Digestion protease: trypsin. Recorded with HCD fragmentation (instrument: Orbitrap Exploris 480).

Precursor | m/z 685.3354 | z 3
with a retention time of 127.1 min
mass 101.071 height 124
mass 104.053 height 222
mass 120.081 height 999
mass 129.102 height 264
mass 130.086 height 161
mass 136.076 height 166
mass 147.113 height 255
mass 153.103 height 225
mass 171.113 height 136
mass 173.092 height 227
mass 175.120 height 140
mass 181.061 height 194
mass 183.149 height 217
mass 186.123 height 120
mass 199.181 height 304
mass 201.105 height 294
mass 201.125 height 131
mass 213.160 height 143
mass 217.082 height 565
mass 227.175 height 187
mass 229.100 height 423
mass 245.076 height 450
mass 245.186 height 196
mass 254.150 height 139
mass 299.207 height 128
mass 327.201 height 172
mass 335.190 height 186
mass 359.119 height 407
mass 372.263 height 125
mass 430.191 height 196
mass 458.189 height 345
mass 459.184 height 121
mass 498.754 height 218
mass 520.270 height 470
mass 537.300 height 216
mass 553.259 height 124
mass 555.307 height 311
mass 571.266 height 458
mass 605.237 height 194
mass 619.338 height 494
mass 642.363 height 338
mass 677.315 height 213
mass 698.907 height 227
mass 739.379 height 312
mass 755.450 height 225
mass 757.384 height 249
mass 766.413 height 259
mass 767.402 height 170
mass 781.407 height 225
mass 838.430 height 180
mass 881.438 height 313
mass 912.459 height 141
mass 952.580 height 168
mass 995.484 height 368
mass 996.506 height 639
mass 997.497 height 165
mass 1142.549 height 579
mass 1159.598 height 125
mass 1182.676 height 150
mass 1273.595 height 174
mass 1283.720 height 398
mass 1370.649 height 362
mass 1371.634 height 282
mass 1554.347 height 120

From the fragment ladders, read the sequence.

The 3+ precursor at m/z 685.3354 corresponds to a neutral mass of 2052.984 Da.

y ladder, starting at 19.018 for water plus a proton, read from the C-terminus:
y1 147.113: +128.095 = K
y3 335.190: +188.077 = a gap that could be G + M, or S + T
y5 520.270: +185.080 = a gap that could be A + N, or G + Q
y6 619.338: +99.068 = V
y7 766.413: +147.075 = F
y8 881.438: +115.025 = D
y9 995.484: +114.046 = N
y10 1142.549: +147.065 = F
y11 1273.595: +131.046 = M
y12 1370.649: +97.054 = P
What is left from the last y ion to MH+: 683.34 = a stretch of undetermined residues

b series, N-terminal end first, starting from the mass of a proton (1.007):
b2 245.076: +244.069 = a gap that could be D + E, or M(+15.99) + P
b(n) 359.119: +114.043 = possibly N, or G + G
b(n) 458.189: +99.070 = V
b(n) 571.266: +113.077 = L/I
b(n) 781.407: +210.141 = a gap that could be L/I + P
b(n) 912.459: +131.052 = M

The complement of y 1370.649 lies 113.08 from b 571.266: L/I

Combined: <244.069><114.043>VLLPMFNDFV<185.080><188.077>K. These steps give only the mass of each gap. Any L could be I.

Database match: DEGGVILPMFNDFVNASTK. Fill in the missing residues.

244.069 Da is DE, whose residues add up to 244.070.
114.043 Da is GG, whose residues add up to 114.043.
185.080 Da is NA, whose residues add up to 185.080.
188.077 Da is ST, whose residues add up to 188.080.
Its calculated mass is 2052.983 Da, and the precursor gives 2052.984.

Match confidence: firm, 99%
Labelled peaks:
104.053: imm. M
120.081: imm. F
129.102: y1-H2O
130.086: y1-NH3
147.113: y1
199.181: int(IL-CO)
201.105: int(PM-CO)
213.160: int(VI)
217.082: a2
227.175: int(IL)
229.100: int(PM)
245.076: b2
327.201: int(GGVI)
335.190: y3
359.119: b4
430.191: a5
458.189: b5
520.270: y5
553.259: b6-H2O
571.266: b6
605.237: int(PMFND)
619.338: y6
677.315: y12-NH3 2+
766.413: y7
781.407: b8
881.438: y8
912.459: b9
995.484: y9
1142.549: y10
1273.595: y11
1370.649: y12